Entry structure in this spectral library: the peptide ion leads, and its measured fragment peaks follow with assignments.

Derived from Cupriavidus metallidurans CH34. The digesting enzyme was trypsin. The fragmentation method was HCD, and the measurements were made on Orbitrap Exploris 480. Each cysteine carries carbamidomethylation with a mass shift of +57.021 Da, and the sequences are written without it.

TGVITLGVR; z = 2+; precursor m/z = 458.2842
101.0710 / 0.11
102.0551 / 0.11
109.8517 / 0.08
110.0714 / 0.23
115.0860 / 0.11
119.0817 / 0.25
120.0805 / 0.70
129.1023 / 0.90
130.0862 / 0.14
131.0812 / 0.16 "a2"
133.4167 / 0.09
136.0761 / 0.18
147.1131 / 0.25
154.1596 / 0.13
155.0818 / 0.18
158.0932 / 0.22 "y1-17"
159.0765 / 0.51 "b2"
159.0914 / 0.13
171.1130 / 0.13
173.1286 / 0.37
175.1187 / 0.55 "y1"
183.1494 / 0.11
185.1284 / 0.11
185.1642 / 0.52
186.1216 / 0.10
187.1443 / 0.30
197.1287 / 0.12
199.1801 / 0.19
201.1226 / 0.17
213.1599 / 0.24
215.1395 / 0.19
227.0682 / 0.09
227.1032 / 0.15
240.1345 / 0.19 "b3-18"
258.1443 / 0.41 "b3"
274.1042 / 0.14
274.1868 / 0.22 "y2"
284.1950 / 0.15
300.2357 / 0.11
314.1812 / 0.12 "y3-17"
328.2141 / 0.11
329.1855 / 0.10
331.2089 / 0.17 "y3"
345.1823 / 0.15
357.2129 / 0.10
373.1725 / 0.31
444.2984 / 0.19
472.2805 / 0.16 "b5"
500.2805 / 0.28
528.7861 / 0.11
529.2834 / 0.19
529.7943 / 0.12
545.3396 / 1.00 "y5"
631.3265 / 0.09
658.4243 / 0.89 "y6"
659.4182 / 0.20
682.3674 / 0.12
702.3596 / 0.39
757.4840 / 0.17 "y7"
801.4226 / 0.12
802.4156 / 0.12
814.5046 / 0.13 "y8"
815.4792 / 0.16
Estimated confidence: 0.99